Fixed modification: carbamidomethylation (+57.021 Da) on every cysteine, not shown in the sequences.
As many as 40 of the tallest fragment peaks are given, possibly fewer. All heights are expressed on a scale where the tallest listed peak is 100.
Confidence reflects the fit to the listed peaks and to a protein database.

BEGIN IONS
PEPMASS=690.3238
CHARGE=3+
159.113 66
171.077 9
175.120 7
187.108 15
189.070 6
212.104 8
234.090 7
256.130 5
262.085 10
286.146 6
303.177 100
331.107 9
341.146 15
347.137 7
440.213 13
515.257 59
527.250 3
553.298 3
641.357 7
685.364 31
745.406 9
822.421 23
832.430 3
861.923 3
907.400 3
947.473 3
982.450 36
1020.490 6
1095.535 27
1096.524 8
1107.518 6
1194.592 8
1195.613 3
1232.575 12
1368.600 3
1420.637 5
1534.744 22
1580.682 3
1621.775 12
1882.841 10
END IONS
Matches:
* SVCTSPNEVICHGIPDQR (prob. 0.99)
Mass error: +1.4 ppm
Share of listed intensity explained: 81%
Cleavages seen: 12 of 17
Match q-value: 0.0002
From protein: Methionine aminopeptidase (BJF96_g1149, A0A2J8E7B5)
Ion assignments: {"159.113": "a2", "175.120": "y1", "187.108": "b2", "212.104": "int PN", "234.090": "int CT-CO", "262.085": "int CT", "303.177": "y2", "341.146": "int PNE", "347.137": "b3", "440.213": "int PNEV", "515.257": "y4", "553.298": "int PNEVI", "685.364": "y6", "822.421": "y7", "861.923": "y15²⁺", "982.450": "y8", "1095.535": "y9", "1194.592": "y10", "1534.744": "y13", "1621.775": "y14", "1882.841": "y16"}

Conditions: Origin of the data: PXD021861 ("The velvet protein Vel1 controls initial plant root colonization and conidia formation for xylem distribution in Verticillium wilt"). The specimen is from Verticillium dahliae JR2. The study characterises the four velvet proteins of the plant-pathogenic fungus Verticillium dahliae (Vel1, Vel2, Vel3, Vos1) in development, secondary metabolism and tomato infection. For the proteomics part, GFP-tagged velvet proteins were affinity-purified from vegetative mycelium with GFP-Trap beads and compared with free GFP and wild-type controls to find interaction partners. Cleaved with trypsin. MS instrument: Q Exactive HF. These are deconvoluted peaks, so an ion of higher charge, the precursor included, can appear at its 1+ m/z.